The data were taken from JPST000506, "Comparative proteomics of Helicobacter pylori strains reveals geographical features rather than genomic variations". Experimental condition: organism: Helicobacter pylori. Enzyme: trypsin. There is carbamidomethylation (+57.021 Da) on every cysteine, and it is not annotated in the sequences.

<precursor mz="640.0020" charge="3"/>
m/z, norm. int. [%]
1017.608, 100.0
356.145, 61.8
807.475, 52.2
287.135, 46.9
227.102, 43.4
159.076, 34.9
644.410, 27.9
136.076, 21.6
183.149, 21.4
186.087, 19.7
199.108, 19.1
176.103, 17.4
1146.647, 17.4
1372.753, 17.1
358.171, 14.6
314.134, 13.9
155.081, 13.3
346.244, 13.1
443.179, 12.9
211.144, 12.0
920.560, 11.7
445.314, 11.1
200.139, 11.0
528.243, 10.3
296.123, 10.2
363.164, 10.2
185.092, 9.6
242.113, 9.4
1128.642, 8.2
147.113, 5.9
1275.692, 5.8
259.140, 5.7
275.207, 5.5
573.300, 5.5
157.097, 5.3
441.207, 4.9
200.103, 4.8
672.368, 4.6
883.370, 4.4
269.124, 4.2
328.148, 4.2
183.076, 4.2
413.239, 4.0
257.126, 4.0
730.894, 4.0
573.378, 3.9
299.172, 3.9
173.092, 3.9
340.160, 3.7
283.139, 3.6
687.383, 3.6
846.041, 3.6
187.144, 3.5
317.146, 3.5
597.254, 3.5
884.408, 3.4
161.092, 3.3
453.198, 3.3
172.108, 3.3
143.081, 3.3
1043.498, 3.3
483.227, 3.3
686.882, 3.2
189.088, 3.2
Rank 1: TGQATSPEEPIYAQVAKK
Estimated confidence: 99%
Chemical formula: C84H136N22O29
Matched intensity: 91%
Bond coverage: 15 of 17
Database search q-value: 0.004
Source protein: CagA (cagA, Q8KZI3)
Position in protein: 895-912
Taxon: Helicobacter pylori
Observed mass: 1916.984 Da
Interpreted peaks: 136.076 (immonium Y), 147.113 (y1), 155.081 (internal-AT-H2O), 157.097 (internal-SP-CO), 159.076 (b2), 161.092 (internal-TS-CO), 172.108 (internal-QA-CO), 173.092 (internal-AT), 183.149 (internal-PI-CO), 185.092 (internal-SP), 186.087 (internal-GQ), 189.088 (internal-TS), 199.108 (internal-PE-CO), 200.103 (internal-QA), 200.139 (internal-AK), 211.144 (internal-PI), 227.102 (internal-PE), 257.126 (internal-GQA), 259.140 (a3), 269.124 (b3-H2O), 275.207 (y2), 287.135 (b3), 296.123 (internal-SPE-H2O), 299.172 (internal-AQV), 314.134 (internal-SPE), 340.160 (b4-H2O), 346.244 (y3), 356.145 (internal-PEE), 358.171 (b4), 363.164 (internal-YAQ), 441.207 (b5-H2O), 443.179 (internal-SPEE), 445.314 (y4), 453.198 (internal-PEEP), 528.243 (b6-H2O), 573.300 (internal-PIYAQ), 573.378 (y5), 644.410 (y6), 672.368 (internal-PIYAQV), 686.882 (y12²⁺), 687.383 (y12²⁺ M+1), 807.475 (y7), 883.370 (b9-H2O), 920.560 (y8), 1017.608 (y9), 1128.642 (y10-H2O), 1146.647 (y10), 1275.692 (y11), 1372.753 (y12)